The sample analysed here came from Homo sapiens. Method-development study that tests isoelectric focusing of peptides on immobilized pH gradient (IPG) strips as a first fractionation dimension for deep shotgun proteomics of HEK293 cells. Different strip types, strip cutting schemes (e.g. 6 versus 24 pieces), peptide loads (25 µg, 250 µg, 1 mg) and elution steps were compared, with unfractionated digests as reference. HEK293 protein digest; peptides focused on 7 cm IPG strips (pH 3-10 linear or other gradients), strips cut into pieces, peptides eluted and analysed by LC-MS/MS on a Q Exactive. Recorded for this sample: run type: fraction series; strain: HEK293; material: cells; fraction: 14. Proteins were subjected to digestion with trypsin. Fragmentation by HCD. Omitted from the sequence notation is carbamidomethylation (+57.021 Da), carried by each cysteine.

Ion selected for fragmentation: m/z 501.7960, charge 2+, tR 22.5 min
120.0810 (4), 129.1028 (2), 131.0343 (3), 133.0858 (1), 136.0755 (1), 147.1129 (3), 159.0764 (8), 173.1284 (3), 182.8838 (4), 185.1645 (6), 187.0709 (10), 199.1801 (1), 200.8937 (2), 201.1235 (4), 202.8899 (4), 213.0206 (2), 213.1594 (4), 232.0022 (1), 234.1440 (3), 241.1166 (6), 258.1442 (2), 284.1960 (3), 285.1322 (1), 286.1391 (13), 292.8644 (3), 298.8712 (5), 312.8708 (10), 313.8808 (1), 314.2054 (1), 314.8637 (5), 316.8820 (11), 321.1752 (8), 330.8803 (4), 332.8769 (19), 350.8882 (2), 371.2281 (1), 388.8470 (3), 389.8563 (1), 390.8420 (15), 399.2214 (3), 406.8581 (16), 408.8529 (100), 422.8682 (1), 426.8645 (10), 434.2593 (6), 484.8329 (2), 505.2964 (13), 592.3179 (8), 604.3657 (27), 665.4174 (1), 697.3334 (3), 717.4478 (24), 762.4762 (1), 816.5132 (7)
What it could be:
1. N[Deamidated]AVIVALSSK: 0.99
Mods: deamidation on N1 | Formula: C44H79N11O15 | Monoisotopic mass: 1001.5757 Da | Explained intensity: 33% | Bonds covered: 8 of 9 | Protein match: Ubiquitin-conjugating enzyme E2 K (UBE2K, P61086)
Peak identities: 129.1028 -> y1-H2O | 147.1129 -> y1 | 159.0764 -> a2 | 187.0709 -> b2 | 234.1440 -> y2 | 258.1442 -> a3 | 284.1960 -> int. AVI | 286.1391 -> b3 | 321.1752 -> y3 | 371.2281 -> a4 | 399.2214 -> b4 | 434.2593 -> y4 | 505.2964 -> y5 | 604.3657 -> y6 | 717.4478 -> y7 | 816.5132 -> y8